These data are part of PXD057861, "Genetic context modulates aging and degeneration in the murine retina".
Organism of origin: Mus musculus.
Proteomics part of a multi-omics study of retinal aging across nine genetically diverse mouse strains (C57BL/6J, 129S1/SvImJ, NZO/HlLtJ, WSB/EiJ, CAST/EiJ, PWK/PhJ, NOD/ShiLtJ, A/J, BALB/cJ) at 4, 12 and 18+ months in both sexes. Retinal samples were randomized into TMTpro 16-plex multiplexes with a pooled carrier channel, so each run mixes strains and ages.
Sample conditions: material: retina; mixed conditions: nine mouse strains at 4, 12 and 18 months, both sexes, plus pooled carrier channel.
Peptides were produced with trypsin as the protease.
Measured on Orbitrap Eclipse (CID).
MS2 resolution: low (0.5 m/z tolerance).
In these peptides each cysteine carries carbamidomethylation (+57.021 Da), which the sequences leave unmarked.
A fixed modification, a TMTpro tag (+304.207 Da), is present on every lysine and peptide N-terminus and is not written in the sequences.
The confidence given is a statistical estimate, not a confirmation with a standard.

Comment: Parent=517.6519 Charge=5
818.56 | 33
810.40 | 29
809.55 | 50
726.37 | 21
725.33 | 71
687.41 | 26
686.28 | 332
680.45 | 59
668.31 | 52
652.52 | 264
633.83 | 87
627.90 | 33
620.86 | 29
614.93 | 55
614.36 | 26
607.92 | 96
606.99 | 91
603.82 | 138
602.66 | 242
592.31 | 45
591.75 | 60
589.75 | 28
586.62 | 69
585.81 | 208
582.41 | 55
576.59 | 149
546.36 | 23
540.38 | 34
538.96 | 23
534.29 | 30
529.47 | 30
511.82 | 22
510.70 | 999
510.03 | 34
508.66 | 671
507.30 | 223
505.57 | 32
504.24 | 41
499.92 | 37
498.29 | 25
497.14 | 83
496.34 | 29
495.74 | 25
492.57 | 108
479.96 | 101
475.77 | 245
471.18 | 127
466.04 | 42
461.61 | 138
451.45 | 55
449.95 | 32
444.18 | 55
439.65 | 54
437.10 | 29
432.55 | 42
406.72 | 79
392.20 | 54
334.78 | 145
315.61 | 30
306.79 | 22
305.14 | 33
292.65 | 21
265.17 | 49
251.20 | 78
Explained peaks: 451.45 -> y1 +K; 508.66 -> y2 +G; 668.31 -> y3 +C; 334.78 -> y3++; 725.33 -> y4 +G; 510.70 -> y10+++; 652.52 -> y14+++; 686.28 -> y15+++ +T; 392.20 -> b1 +S; 479.96 -> b6++; 726.37 -> y4 isotope
Proposed sequence: SHTGDRPYQCEHSGCGK
Estimated confidence: 99%
Formula: C94[13C]14H168N30[15N]4O35S2 | Share of listed intensity explained: 44% | Backbone bonds with an ion: 9 of 16 | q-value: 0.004